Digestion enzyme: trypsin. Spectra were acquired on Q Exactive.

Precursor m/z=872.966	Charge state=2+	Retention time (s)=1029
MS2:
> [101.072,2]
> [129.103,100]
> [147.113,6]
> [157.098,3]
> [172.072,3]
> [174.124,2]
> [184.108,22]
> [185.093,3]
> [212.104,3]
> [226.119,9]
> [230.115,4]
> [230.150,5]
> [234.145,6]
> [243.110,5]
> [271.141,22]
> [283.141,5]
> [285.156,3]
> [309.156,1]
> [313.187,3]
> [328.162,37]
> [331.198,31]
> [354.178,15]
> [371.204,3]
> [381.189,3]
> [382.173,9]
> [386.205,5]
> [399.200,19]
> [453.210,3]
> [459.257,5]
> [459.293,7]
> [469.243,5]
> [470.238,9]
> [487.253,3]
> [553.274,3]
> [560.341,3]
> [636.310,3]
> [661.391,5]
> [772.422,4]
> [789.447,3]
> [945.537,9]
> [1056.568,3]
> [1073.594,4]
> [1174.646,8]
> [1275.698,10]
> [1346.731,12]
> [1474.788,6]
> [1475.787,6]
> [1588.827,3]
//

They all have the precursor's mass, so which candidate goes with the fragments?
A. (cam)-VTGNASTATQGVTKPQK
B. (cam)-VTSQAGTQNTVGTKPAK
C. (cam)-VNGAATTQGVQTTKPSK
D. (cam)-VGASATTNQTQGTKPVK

(cam)-VNGAATTQGVQTTKPSK, option C. Per candidate, the matched b and y ions number 3 for A, 3 for B, 19 for C and 4 for D.

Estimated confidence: highly likely, 85%
Fragment assignments: Imm-Q (101.072) | a1 (129.103) | y1 (147.113) | b1 (157.098) | NG internal (172.072) | PS internal (185.093) | TQ-H2O internal (212.104) | TQ internal (230.115) | TK internal (230.150) | y2 (234.145) | NGA internal (243.110) | b2 (271.141) | QGV internal (285.156) | y3-H2O (313.187) | b3 (328.162) | y3 (331.198) | a4 (371.204) | b4-H2O (381.189) | b4-NH3 (382.173) | TQGV internal (386.205) | b4 (399.200) | b5-NH3 (453.210) | QTTK internal (459.257) | y4 (459.293) | b5 (470.238) | b6-H2O (553.274) | y5 (560.341) | y6 (661.391) | y7-NH3 (772.422) | y7 (789.447) | y9 (945.537) | y10-NH3 (1056.568) | y10 (1073.594) | y11 (1174.646) | y12 (1275.698) | y13 (1346.731) | y15 (1474.788) | y15 13C (1475.787) | y16 (1588.827)